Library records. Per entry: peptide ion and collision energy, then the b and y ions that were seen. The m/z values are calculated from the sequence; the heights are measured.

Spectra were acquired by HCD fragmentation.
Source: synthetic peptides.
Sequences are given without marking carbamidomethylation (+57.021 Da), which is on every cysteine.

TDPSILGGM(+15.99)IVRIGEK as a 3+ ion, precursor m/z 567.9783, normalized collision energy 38
```
147.113;100 [y(1)]
217.082;65 [b(2)]
333.177;21 [y(3)]
446.261;18 [y(4)]
481.279;12 [y(8)^2]
509.789;11 [y(9)^2]
538.300;69 [y(10)^2]
594.842;80 [y(11)^2]
602.362;43 [y(5)]
651.384;21 [y(12)^2]
685.379;8 [b(13)^2]
694.900;34 [y(13)^2]
701.430;54 [y(6)]
743.427;18 [y(14)^2]
814.515;36 [y(7)]
1018.571;14 [y(9)]
1075.593;61 [y(10)]
1188.677;20 [y(11)]
```

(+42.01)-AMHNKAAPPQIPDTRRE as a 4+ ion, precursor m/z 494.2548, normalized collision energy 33
```
226.117;18 [y(5)^3]
281.159;86 [y(4)^2]
304.162;2 [y(2)]
348.168;7 [b(6)^2]
371.200;6 [y(9)^3]
382.154;10 [b(3)]
383.687;6 [b(7)^2]
387.199;6 [y(6)^2]
403.551;19 [y(10)^3]
432.213;5 [b(8)^2]
443.741;6 [y(7)^2]
480.740;1 [b(9)^2]
496.197;8 [b(4)]
507.770;9 [y(8)^2]
544.769;4 [b(10)^2]
556.296;100 [y(9)^2]
561.310;6 [y(4)]
577.308;5 [y(15)^3]
601.311;3 [b(11)^2]
604.823;47 [y(10)^2]
620.988;1 [y(16)^3]
624.292;6 [b(5)]
640.341;13 [y(11)^2]
675.860;7 [y(12)^2]
695.329;6 [b(6)]
739.907;2 [y(13)^2]
766.366;11 [b(7)]
773.390;4 [y(6)]
796.929;2 [y(14)^2]
```

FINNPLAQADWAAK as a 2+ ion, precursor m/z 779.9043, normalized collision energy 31
```
147.113;23 [y(1)]
218.150;14 [y(2)]
261.160;39 [b(2)]
289.187;14 [y(3)]
375.203;26 [b(3)]
475.266;23 [y(4)]
489.246;16 [b(4)]
535.785;35 [y(10)^2]
586.298;5 [b(5)]
590.293;16 [y(5)]
592.807;4 [y(11)^2]
661.330;25 [y(6)]
706.370;3 [y(13)^2]
770.420;9 [b(7)]
789.389;37 [y(7)]
860.426;58 [y(8)]
973.510;19 [y(9)]
1070.563;100 [y(10)]
1184.606;20 [y(11)]
1298.649;21 [y(12)]
```

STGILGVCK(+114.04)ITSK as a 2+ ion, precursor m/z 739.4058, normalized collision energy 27
```
147.113;9 [y(1)]
189.087;7 [b(2)]
234.145;8 [y(2)]
246.108;14 [b(3)]
335.193;13 [y(3)]
359.193;29 [b(4)]
448.277;4 [y(4)]
472.277;12 [b(5)]
560.313;21 [y(9)^2]
628.366;4 [b(7)]
645.366;21 [y(11)^2]
690.414;6 [y(5)]
850.445;35 [y(6)]
949.514;13 [y(7)]
1006.535;100 [y(8)]
1119.619;62 [y(9)]
1289.725;8 [y(11)]
```

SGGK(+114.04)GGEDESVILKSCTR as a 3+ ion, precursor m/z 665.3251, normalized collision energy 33
```
145.061;4 [b(2)]
175.119;4 [y(1)]
202.082;3 [b(3)]
276.167;2 [y(2)]
326.166;7 [y(5)^2]
382.708;10 [y(6)^2]
436.197;6 [y(3)]
439.250;10 [y(7)^2]
444.220;17 [b(4)]
466.191;2 [b(9)^2]
488.784;3 [y(8)^2]
501.242;3 [b(5)]
509.707;2 [b(10)^2]
523.229;49 [y(4)]
532.300;9 [y(9)^2]
596.821;7 [y(10)^2]
651.324;58 [y(5)]
654.335;11 [y(11)^2]
687.306;2 [b(7)]
718.856;5 [y(12)^2]
747.367;20 [y(13)^2]
764.408;65 [y(6)]
775.878;100 [y(14)^2]
802.333;5 [b(8)]
877.492;46 [y(7)]
896.947;3 [y(15)^2]
925.457;3 [y(16)^2]
931.375;4 [b(9)]
976.561;10 [y(8)]
1018.407;6 [b(10)]
1063.593;10 [y(9)]
1117.476;10 [b(11)]
1192.635;3 [y(10)]
1230.560;3 [b(12)]
1307.662;2 [y(11)]
```

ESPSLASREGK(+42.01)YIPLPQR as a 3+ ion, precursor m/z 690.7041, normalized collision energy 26
```
217.082;3 [b(2)]
305.687;11 [y(5)^2]
362.229;2 [y(6)^2]
400.230;7 [y(3)]
513.314;1 [y(4)]
585.288;1 [b(6)]
592.799;9 [b(11)^2]
610.367;100 [y(5)]
674.331;9 [b(12)^2]
699.896;2 [y(11)^2]
723.451;5 [y(6)]
730.873;2 [b(13)^2]
743.412;15 [y(12)^2]
778.931;32 [y(13)^2]
835.473;12 [y(14)^2]
878.989;14 [y(15)^2]
884.467;2 [b(16)^2]
886.515;7 [y(7)]
927.515;21 [y(16)^2]
1014.485;3 [b(10)]
1184.591;2 [b(11)]
1347.654;2 [b(12)]
1460.738;1 [b(13)]
```

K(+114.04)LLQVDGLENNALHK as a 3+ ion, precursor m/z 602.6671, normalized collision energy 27
```
147.113;70 [y(1)]
284.172;48 [y(2)]
356.229;42 [b(2)]
413.214;21 [y(7)^2]
468.293;16 [y(4)]
469.313;29 [b(3)]
498.267;37 [y(9)^2]
555.781;20 [y(10)^2]
582.336;24 [y(5)]
597.372;44 [b(4)]
605.315;28 [y(11)^2]
669.344;40 [y(12)^2]
696.379;65 [y(6)]
725.886;75 [y(13)^2]
782.428;44 [y(14)^2]
825.421;82 [y(7)]
830.444;37 [b(14)^2]
868.489;100 [b(7)]
981.573;22 [b(8)]
995.527;33 [y(9)]
1110.554;41 [y(10)]
```